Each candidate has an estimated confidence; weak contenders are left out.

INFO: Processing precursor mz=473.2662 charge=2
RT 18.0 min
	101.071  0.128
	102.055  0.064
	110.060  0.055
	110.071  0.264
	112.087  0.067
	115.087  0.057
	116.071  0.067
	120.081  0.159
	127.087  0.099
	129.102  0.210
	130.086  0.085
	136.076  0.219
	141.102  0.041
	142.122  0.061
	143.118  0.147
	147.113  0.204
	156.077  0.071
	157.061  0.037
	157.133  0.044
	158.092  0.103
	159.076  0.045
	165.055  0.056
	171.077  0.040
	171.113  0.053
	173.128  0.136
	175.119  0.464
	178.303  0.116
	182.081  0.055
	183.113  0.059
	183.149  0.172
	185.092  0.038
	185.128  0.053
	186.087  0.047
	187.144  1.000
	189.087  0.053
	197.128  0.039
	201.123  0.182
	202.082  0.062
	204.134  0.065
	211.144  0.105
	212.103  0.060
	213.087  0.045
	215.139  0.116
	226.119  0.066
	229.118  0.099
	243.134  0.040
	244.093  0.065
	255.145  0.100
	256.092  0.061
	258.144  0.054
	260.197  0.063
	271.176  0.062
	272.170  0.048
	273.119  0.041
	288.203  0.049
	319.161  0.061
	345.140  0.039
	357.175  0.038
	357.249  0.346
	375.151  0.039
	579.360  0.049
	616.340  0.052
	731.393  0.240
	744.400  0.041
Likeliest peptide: TISTADPIK 95%
Modifications: none | Calculated mass: 944.5179 Da | Mass error: -0.0 ppm | Explained intensity: 34% | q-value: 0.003 | Species: Scylla paramamosain | Neutral mass: 944.518 Da
Annotated peaks:
	101.071  0.128 [none]
	102.055  0.064 [none]
	110.060  0.055 [none]
	110.071  0.264 [none]
	112.087  0.067 [none]
	115.087  0.057 [none]
	116.071  0.067 [none]
	120.081  0.159 [none]
	127.087  0.099 [none]
	129.102  0.210 [y1-H2O]
	130.086  0.085 [y1-NH3]
	136.076  0.219 [none]
	141.102  0.041 [none]
	142.122  0.061 [none]
	143.118  0.147 [none]
	147.113  0.204 [y1]
	156.077  0.071 [none]
	157.061  0.037 [none]
	157.133  0.044 [none]
	158.092  0.103 [none]
	159.076  0.045 [none]
	165.055  0.056 [none]
	171.077  0.040 [none]
	171.113  0.053 [none]
	173.128  0.136 [none]
	175.119  0.464 [none]
	178.303  0.116 [none]
	182.081  0.055 [none]
	183.113  0.059 [none]
	183.149  0.172 [none]
	185.092  0.038 [none]
	185.128  0.053 [none]
	186.087  0.047 [none]
	187.144  1.000 [a2]
	189.087  0.053 [none]
	197.128  0.039 [b2-H2O]
	201.123  0.182 [none]
	202.082  0.062 [none]
	204.134  0.065 [none]
	211.144  0.105 [none]
	212.103  0.060 [none]
	213.087  0.045 [none]
	215.139  0.116 [b2]
	226.119  0.066 [none]
	229.118  0.099 [none]
	243.134  0.040 [none]
	244.093  0.065 [none]
	255.145  0.100 [none]
	256.092  0.061 [none]
	258.144  0.054 [none]
	260.197  0.063 [y2]
	271.176  0.062 [none]
	272.170  0.048 [none]
	273.119  0.041 [none]
	288.203  0.049 [none]
	319.161  0.061 [none]
	345.140  0.039 [none]
	357.175  0.038 [none]
	357.249  0.346 [y3]
	375.151  0.039 [internal STAD]
	579.360  0.049 [none]
	616.340  0.052 [none]
	731.393  0.240 [y7]
	744.400  0.041 [none]

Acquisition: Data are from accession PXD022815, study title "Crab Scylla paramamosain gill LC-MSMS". The sample was taken from Scylla paramamosain. Label-free proteomics of mud crab gills to study responses to low (5 ppt) and high (33 ppt) salinity compared with 25 ppt control, after 6 hours and 10 days of exposure. Three individuals per group were sampled. The digest was prepared with trypsin. The mass spectrometer used was Orbitrap Fusion Lumos, with HCD as the fragmentation method.